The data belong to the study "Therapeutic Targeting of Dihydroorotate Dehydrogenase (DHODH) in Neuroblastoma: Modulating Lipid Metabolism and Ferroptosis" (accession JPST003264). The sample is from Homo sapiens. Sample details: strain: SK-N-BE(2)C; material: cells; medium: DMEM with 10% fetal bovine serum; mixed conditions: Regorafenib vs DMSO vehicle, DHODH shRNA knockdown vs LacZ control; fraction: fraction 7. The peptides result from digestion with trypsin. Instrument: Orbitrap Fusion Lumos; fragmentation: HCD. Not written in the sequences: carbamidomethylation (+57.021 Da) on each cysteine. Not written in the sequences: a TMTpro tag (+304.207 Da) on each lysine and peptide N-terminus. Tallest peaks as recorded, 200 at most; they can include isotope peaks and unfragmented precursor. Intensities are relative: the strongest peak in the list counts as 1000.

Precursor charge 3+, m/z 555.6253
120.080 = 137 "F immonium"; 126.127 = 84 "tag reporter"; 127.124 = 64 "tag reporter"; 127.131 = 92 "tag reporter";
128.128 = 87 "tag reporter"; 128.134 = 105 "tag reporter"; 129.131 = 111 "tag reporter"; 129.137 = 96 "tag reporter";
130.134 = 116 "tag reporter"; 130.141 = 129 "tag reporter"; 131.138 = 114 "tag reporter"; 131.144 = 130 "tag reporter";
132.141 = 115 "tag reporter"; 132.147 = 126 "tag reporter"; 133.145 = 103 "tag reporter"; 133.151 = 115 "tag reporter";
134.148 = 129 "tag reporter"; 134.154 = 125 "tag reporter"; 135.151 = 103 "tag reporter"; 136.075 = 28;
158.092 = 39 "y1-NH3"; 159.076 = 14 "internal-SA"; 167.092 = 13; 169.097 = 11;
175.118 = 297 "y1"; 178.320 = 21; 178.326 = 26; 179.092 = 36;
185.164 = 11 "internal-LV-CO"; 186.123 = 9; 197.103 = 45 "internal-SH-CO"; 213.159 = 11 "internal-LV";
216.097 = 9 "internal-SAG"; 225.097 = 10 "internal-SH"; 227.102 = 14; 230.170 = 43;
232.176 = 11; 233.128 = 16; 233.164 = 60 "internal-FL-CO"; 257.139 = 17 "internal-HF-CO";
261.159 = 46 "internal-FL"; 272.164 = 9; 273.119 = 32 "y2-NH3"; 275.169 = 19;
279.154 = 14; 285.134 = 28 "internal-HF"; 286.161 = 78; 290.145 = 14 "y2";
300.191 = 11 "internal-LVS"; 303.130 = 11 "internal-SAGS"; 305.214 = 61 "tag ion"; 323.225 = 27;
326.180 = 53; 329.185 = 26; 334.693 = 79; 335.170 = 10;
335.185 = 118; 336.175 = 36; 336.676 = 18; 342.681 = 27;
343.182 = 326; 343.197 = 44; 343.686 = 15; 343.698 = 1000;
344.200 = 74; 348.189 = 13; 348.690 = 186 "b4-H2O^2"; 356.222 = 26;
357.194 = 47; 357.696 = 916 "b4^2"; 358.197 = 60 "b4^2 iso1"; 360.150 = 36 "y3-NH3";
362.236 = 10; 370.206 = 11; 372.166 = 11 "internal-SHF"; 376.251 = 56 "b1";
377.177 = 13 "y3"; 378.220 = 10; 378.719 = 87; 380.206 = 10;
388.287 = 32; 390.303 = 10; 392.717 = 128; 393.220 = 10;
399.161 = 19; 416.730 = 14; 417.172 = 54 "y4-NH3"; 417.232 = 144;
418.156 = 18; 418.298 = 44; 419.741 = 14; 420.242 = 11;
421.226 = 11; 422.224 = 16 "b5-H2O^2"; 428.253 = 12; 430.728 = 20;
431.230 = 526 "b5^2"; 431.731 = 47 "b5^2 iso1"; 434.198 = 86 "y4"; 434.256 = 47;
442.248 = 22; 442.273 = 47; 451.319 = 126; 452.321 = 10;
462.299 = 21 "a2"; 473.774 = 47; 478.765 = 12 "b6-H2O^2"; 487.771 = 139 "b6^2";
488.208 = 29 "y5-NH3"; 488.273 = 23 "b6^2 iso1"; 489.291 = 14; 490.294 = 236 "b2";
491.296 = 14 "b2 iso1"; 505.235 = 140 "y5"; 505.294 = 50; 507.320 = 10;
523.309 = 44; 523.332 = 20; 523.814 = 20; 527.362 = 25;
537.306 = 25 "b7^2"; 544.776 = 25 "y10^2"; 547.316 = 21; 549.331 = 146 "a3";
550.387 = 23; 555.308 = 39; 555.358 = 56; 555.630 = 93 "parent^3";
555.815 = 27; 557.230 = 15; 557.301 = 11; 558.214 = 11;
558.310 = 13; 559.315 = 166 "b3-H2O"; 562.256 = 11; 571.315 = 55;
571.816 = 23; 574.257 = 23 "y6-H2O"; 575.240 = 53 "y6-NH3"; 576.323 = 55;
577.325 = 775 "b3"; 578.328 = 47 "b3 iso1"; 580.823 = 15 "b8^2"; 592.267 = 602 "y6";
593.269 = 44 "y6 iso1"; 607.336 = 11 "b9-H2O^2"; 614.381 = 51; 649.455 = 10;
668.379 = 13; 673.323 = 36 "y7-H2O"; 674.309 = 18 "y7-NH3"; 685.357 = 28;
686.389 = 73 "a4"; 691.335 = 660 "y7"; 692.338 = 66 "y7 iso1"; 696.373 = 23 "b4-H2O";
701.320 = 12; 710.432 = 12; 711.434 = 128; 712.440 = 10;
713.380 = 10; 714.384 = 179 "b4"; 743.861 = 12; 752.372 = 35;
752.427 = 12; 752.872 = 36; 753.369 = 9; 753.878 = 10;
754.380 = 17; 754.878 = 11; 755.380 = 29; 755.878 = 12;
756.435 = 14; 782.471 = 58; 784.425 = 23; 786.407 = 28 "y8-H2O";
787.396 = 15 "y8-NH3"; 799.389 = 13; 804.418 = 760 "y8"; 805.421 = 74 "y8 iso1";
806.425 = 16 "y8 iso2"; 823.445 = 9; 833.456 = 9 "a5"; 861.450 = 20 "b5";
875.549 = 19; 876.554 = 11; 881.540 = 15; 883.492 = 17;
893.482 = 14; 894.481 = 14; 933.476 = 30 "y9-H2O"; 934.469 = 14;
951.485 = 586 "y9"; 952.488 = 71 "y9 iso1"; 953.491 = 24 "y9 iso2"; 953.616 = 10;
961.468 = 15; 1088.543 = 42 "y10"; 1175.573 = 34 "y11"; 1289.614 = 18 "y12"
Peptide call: ANSHFLVSAGSDR [99%]
Modified residues: only the fixed ones
Matched intensity: 70%
Bond coverage: 12 of 12
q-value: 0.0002
Protein match: General transcription factor 3C polypeptide 2 (GTF3C2, Q8WUA4)
Protein's organism: Homo sapiens
Measured neutral mass: 1663.854 Da
Stretches of unproven order: none